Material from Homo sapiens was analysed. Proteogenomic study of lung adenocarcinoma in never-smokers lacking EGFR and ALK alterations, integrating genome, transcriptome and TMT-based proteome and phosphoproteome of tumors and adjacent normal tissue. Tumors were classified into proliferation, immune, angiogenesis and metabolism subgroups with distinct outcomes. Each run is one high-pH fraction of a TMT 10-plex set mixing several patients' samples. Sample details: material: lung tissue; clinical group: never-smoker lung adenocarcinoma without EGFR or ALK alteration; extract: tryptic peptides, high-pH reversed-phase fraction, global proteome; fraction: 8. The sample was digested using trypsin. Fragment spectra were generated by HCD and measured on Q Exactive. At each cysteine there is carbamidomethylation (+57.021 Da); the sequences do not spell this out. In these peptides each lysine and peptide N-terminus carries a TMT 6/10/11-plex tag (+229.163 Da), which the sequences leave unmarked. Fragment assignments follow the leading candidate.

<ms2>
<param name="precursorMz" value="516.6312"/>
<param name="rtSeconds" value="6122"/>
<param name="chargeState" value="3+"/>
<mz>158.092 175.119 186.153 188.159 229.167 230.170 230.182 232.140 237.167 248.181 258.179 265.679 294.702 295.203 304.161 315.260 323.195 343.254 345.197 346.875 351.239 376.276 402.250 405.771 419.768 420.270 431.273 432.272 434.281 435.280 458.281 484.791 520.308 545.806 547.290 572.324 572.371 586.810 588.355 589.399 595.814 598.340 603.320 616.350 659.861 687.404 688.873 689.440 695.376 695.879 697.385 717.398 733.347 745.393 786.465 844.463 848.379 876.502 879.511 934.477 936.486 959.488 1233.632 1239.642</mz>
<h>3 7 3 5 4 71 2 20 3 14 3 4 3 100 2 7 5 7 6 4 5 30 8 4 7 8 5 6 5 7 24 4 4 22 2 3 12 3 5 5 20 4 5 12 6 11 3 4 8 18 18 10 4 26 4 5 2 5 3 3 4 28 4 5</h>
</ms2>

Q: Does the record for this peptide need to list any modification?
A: Yes, it bears deamidation on N7.

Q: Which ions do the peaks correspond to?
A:
ion	m/z
y1+ +K	376.28
y3+ +GR	589.40
y3++	295.20
y5++ +VN(deam)	402.25
y7+++ +TE	345.20
y8++ +G	545.81
y9++ +D	603.32
b1+ +L	343.25
b2+ +D	458.28
b4+ +GT	616.35
b5+ +E	745.39
b6+ +V	844.46
b7+ +N(deam)	959.49
b9++ +GR	586.81
y2-NH3++	258.18
y3-NH3+	572.37
y4-NH3+	687.40
y5-NH3+	786.47
b4-H2O+	598.34
a1+	315.26
a4+	588.36
a5+	717.40
whole tag	230.17

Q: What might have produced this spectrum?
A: LDGTEVN(deam)GRK (confidence 0.99)